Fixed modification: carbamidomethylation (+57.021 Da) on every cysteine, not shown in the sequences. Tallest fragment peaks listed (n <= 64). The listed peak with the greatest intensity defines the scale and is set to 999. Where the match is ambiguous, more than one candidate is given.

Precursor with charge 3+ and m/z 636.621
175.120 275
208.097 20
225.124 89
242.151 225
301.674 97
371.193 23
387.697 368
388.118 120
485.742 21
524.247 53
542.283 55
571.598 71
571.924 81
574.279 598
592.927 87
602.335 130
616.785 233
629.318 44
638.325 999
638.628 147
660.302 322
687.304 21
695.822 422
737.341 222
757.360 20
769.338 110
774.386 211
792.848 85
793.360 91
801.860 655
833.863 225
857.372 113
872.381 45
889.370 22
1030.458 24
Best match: IQEM[Oxidation]ASGQSADGDEAARR
Probability correct: 0.99
Next best: n/a
Elemental formula: C73H122N26O32S
Monoisotopic mass: 1906.8439 Da
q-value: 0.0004
Protein: Stress-induced protein sti1 (LMXM_08_1110, E9AMI1)
Species: Leishmania mexicana
Matched peaks:
175.120 275 y1
208.097 20 n/a
225.124 89 b2-NH3
242.151 225 b2
301.674 97 y5²⁺
371.193 23 b3
387.697 368 y7²⁺
388.118 120 n/a
485.742 21 n/a
524.247 53 y10²⁺
542.283 55 n/a
571.598 71 n/a
571.924 81 n/a
574.279 598 n/a
592.927 87 n/a
602.335 130 y5
616.785 233 y12²⁺
629.318 44 n/a
638.325 999 n/a
638.628 147 n/a
660.302 322 y13²⁺
687.304 21 y14-NH3²⁺
695.822 422 y14²⁺
737.341 222 y15-CH4SO²⁺
757.360 20 y7-NH3
769.338 110 y15²⁺
774.386 211 y7
792.848 85 n/a
793.360 91 n/a
801.860 655 y16-CH4SO²⁺
833.863 225 y16²⁺
857.372 113 n/a
872.381 45 y8-NH3
889.370 22 y17-NH3²⁺
1030.458 24 y10-NH3

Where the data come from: Biological source: Leishmania mexicana MHOM/GT/2001/U1103. The study defines the protein composition of the Leishmania mexicana promastigote flagellum. Promastigotes were deflagellated by calcium shock and mechanical shearing; isolated flagella and deflagellated cell bodies were each split into detergent-soluble and detergent-insoluble fractions, and the four fractions were compared by label-free spectral index quantitation (SINQ) to find proteins enriched in each. Sample details: run type: fraction series; time: promastigote stage; material: deflagellated cell bodies; extract: detergent-soluble (1% octylglucoside supernatant); fraction: gel slice 3. Protease for the digest: trypsin. The mass spectrometer used for acquisition was Q Exactive.